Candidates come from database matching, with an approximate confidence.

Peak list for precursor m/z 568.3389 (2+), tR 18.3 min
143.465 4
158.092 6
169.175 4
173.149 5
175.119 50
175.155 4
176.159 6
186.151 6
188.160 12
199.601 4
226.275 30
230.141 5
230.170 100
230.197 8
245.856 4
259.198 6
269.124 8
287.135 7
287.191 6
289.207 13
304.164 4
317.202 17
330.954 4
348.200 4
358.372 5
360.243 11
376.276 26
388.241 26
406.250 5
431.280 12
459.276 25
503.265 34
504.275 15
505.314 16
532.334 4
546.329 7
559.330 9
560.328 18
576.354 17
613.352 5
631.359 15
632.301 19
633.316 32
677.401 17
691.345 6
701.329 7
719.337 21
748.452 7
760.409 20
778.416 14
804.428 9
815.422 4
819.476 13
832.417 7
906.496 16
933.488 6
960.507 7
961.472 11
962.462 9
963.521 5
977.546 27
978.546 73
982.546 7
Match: (tmt)-SAATAEK(tmt) (confident)
PTMs: a TMT 6/10/11-plex tag on the N-terminus and a TMT 6/10/11-plex tag on K7
Calculated mass: 1134.6650 Da
Explained intensity: 40%
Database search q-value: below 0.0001
Residues whose order the peaks leave open: none
Annotated peaks:
- 376.276: y1
- 505.314: y2
- 576.354: y3
- 677.401: y4
- 748.452: y5
- 819.476: y6
- 317.202: b1
- 388.241: b2
- 459.276: b3
- 560.328: b4
- 631.359: b5
- 760.409: b6
- 613.352: b5-H2O
- 289.207: a1
- 360.243: a2
- 431.280: a3
- 559.330: precursor-H2O^2
- 230.170: intact tag

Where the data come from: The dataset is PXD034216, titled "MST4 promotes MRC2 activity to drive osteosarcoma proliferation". The sample analysed here came from Homo sapiens. Experimental condition: strain: SaOS-2; material: osteosarcoma cells; tmt mix: MST4 overexpression and empty vector control, three replicates each. Digested with trypsin. Fragmentation by HCD; spectra measured on Orbitrap Fusion.